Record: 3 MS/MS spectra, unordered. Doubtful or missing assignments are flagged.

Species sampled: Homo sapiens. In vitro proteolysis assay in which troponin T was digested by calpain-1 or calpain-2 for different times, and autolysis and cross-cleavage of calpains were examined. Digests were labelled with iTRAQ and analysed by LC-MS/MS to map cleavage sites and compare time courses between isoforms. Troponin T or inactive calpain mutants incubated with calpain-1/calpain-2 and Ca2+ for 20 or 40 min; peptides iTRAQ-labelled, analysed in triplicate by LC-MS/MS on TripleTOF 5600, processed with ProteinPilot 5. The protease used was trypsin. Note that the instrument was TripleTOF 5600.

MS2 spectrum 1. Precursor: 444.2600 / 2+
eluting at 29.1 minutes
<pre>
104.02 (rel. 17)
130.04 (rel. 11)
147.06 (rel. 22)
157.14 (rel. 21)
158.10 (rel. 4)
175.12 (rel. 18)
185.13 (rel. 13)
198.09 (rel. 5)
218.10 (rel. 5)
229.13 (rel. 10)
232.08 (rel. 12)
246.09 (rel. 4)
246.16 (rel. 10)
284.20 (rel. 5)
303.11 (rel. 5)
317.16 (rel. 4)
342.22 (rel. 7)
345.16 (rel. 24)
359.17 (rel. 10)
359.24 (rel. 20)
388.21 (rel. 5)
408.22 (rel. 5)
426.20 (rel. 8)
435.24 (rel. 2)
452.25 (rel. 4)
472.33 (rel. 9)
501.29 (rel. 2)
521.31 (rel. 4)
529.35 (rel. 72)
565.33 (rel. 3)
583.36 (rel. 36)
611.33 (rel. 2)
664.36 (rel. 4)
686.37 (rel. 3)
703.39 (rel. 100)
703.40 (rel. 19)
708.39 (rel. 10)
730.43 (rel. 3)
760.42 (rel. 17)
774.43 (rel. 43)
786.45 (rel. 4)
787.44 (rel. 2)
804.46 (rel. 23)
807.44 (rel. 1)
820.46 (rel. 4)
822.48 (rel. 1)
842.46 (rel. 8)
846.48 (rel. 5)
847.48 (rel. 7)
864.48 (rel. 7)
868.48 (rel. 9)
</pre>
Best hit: LAC[+71.0371]GIIAR
Reliability: probable, 90%
Next best: -
Interpreted peaks:
- 157.14: a2
- 175.12: y1
- 185.13: b2
- 229.13: y2-NH3
- 232.08: internal C[+71.0371]G
- 246.16: y2
- 284.20: internal GII
- 303.11: internal AC[+71.0371]G
- 342.22: y3-NH3
- 345.16: internal C[+71.0371]GI
- 359.17: b3
- 359.24: y3
- 472.33: y4
- 529.35: y5
- 686.37: y6-NH3
- 703.39: y6
- 774.43: y7

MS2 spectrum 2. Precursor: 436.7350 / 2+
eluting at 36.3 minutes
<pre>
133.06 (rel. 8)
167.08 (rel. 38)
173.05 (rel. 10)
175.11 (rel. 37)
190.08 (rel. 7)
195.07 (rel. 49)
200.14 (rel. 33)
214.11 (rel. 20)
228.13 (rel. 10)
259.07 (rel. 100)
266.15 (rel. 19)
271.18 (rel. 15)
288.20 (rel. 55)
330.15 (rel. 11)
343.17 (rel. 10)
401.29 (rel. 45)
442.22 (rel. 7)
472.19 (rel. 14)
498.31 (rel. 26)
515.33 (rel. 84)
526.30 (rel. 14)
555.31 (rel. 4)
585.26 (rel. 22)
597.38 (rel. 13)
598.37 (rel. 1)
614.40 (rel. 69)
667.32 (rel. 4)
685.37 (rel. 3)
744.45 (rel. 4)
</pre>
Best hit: (-17.03)-QM(+15.99)AAALLR
Reliability: probable, 85%
Next best: -
Theoretical neutral mass: 871.4586 Da
Error: -3.6 ppm
Interpreted peaks:
- 195.07: b2-CH4SO
- 259.07: b2
- 288.20: y2
- 401.29: y3
- 472.19: b5
- 585.26: b6
- 597.38: y6-NH3
- 614.40: y6

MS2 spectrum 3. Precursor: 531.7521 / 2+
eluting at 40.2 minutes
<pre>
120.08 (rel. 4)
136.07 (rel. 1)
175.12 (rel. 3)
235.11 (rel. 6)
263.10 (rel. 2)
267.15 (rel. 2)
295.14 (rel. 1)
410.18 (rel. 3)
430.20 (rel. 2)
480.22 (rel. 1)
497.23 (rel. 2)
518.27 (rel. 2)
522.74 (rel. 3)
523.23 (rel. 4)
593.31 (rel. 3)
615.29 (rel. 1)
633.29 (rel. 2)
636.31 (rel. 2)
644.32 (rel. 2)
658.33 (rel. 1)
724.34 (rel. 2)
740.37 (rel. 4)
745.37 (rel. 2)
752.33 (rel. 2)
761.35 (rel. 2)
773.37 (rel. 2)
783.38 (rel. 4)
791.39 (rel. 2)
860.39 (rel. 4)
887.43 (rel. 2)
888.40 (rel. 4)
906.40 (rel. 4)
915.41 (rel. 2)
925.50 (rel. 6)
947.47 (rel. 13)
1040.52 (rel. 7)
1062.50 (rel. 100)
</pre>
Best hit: unassigned